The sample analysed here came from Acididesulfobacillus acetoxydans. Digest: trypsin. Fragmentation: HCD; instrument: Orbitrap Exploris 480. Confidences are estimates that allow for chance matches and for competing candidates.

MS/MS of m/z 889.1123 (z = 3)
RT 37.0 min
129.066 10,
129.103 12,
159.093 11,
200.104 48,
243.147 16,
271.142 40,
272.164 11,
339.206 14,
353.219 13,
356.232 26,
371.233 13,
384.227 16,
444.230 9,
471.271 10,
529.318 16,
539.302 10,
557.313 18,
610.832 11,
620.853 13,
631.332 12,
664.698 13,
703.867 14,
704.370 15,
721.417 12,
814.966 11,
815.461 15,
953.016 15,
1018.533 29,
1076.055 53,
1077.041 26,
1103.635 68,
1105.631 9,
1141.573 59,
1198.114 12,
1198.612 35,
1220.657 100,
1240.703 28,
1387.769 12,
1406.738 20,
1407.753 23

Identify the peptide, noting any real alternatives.
AGAALMDMEFLQFHPTAIHLAGAPR
Posterior probability: 90%
Also possible: none

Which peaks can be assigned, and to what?
1103.635 y11; 1141.573 y20++; 1076.055 y19++; 200.104 b3; 271.142 b4; 1018.533 y18++; 1240.703 y12; 356.232 a5; 384.227 b5; 243.147 a4; 953.016 y17++; 815.461 y15++ isotope; 620.853 y12++; 1198.114 y21++; 1387.769 y13; 721.417 y7; 814.966 y15++; 471.271 y5; 129.066 b2
Probable second peptide in the scan: LGTVWPEFTNTVLATK/2 at m/z 888.99, with 272.164 b3; 371.233 b4; 557.313 b5; 1220.657 y11; 1406.738 y12